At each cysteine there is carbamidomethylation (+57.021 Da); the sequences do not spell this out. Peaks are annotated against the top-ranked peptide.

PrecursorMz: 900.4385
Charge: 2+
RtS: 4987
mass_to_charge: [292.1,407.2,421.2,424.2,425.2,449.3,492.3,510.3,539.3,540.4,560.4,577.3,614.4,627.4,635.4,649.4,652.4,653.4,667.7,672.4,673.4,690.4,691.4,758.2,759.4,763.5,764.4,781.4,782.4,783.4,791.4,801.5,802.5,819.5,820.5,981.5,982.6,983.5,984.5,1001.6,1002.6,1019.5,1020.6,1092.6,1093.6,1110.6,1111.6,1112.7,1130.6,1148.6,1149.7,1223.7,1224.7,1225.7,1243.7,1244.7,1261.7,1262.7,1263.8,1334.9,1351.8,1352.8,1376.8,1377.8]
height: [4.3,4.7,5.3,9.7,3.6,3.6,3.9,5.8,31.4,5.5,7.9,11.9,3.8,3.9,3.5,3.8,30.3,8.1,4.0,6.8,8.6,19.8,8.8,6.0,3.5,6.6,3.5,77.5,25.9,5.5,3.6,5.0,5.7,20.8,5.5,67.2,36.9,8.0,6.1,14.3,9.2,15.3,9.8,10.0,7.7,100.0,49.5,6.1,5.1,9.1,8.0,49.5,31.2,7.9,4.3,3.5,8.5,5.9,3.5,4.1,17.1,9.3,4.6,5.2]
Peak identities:
424.2  y3 +NYK
539.3  y4 +D
652.4  y5 +I
781.4  y6 +E
981.5  y8 +SI
1110.6  y9 +E
1223.7  y10 +I
1351.8  y11 +Q
758.2  y12^2 +Y
449.3  b4
577.3  b5 +Q
690.4  b6 +I
819.5  b7 +E
1019.5  b9 +SI
1148.6  b10 +E
1261.7  b11 +I
1376.8  b12 +D
292.1  y2-18
407.2  y3-17
635.4  y5-17
763.5  y6-18
1092.6  y9-18
560.4  b5-17
672.4  b6-18
673.4  b6-17
801.5  b7-18
802.5  b7-17
1001.6  b9-18
1130.6  b10-18
1243.7  b11-18
421.2  a4
791.4  a7
425.2  y3 13C
540.4  y4 13C
653.4  y5 13C
691.4  b6 13C
782.4  y6 13C
820.5  b7 13C
982.6  y8 13C
1020.6  b9 13C
1111.6  y9 13C
1149.7  b10 13C
1224.7  y10 13C
1262.7  b11 13C
1352.8  y11 13C
Putative peptide: GLDYQIESIEIDNYK
Assignment confidence: 0.99
Chemical formula: C80H122N18O29 | Calculated monoisotopic mass: 1798.8625 Da | Precursor error: -0.0 ppm | Explained intensity: 89% | Backbone bonds with an ion: 9 of 14 | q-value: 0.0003 | Source protein: DUF1410 domain-containing protein (mhp446, Q600K9) | Location: 662-676 | Measured neutral mass: 1798.862 Da | Order not fixed by the main ion series: G1-D3, S8-I9, N13-K15

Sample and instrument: The study covers Mesomycoplasma hyopneumoniae 232 and Mycoplasma feriruminatoris. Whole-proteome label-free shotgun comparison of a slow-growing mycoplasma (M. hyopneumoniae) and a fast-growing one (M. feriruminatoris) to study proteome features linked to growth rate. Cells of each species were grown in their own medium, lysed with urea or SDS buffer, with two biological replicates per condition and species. The sample: strain: 232; material: cells; medium: Hayflick medium without glucose with 0.5% sodium pyruvate; time: 48 h growth. Protease used: trypsin. Fragment spectra were generated by CID and measured on LTQ Orbitrap Velos. Fragment masses are of low resolution, good to about 0.5 m/z.